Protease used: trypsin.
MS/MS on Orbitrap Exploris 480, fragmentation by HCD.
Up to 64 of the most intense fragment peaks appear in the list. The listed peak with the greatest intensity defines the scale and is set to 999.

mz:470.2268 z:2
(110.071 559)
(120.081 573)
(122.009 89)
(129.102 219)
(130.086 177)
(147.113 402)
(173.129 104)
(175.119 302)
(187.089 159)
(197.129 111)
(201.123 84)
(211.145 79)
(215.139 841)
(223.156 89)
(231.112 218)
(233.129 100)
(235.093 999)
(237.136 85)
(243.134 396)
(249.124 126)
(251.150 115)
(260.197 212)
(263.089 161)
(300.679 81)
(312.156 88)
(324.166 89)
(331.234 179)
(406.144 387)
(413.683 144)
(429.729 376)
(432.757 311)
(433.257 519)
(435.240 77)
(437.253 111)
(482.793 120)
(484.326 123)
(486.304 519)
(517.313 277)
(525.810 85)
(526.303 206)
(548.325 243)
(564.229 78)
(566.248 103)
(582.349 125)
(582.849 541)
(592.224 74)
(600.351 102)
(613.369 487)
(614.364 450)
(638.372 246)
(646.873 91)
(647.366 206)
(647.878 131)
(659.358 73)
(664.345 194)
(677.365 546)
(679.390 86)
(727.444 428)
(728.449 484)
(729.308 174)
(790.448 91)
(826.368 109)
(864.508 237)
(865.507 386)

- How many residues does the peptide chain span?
  7 residues.

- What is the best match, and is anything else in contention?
  * C(+45.99)LELM(+15.99)LR, probability 99%

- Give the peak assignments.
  [(122.009, "a1+"), (175.119, "y1+"), (235.093, "a2+"), (263.089, "b2+"), (435.240, "y3+"), (484.326, "y4-CH4SO+"), (548.325, "y4+"), (613.369, "y5-CH4SO+"), (659.358, "y5-H2O+"), (677.365, "y5+"), (790.448, "y6+")]

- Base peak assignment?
  The peak at m/z 235.093 belongs to a2+, i.e. the first 2 residues (CL), charge 1+, minus CO.

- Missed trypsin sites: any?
  No site was missed.

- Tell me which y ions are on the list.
  y1, y3, y4, y5 and y6.

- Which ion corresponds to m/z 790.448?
  Ion y6+ is the peak at m/z 790.448: the last 6 residues (LELMLR), charge 1+.